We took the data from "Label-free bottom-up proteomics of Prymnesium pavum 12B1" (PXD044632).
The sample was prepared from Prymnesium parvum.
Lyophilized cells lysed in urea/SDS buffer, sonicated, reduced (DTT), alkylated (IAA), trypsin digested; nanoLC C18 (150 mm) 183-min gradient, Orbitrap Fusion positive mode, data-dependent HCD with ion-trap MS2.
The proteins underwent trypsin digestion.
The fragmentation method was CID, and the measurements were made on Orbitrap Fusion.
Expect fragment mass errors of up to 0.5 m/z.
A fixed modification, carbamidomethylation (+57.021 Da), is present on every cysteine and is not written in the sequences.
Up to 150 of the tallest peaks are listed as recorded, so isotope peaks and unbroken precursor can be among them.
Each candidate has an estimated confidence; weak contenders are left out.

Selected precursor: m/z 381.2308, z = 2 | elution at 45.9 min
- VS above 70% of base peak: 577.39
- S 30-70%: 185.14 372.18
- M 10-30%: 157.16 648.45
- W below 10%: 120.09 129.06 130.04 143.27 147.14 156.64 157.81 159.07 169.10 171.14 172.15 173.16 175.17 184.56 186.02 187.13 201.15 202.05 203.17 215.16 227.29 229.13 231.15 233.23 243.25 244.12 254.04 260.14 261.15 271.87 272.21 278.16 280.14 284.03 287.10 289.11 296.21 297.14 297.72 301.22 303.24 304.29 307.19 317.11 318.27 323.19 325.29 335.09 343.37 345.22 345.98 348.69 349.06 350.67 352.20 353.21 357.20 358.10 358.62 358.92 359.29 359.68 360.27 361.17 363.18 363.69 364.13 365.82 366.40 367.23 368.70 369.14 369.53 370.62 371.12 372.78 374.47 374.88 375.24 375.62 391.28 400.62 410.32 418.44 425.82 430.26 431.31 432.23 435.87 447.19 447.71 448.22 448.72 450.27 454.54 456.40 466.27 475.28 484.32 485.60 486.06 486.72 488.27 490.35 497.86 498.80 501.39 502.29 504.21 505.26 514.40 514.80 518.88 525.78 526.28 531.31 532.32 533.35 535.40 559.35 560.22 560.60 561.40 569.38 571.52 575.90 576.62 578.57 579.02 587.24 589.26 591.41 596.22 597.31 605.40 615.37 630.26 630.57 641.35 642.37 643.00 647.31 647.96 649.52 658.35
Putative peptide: LASVLMK
Match probability: 0.99
PTMs: none
Mass error: -6.1 ppm
Explained intensity: 79%
Species: Prymnesium parvum
Measured neutral mass: 760.447 Da
Residues the ladder does not order: none
Fragment annotation: 147.14 y(1) | 157.16 a(2) | 185.14 b(2) | 278.16 y(2) | 372.18 prec-H2O++ | 391.28 y(3) | 490.35 y(4) | 559.35 y(5)-H2O | 560.22 y(5)-H2O isotope | 577.39 y(5) | 578.57 y(5) isotope | 648.45 y(6) | 649.52 y(6) isotope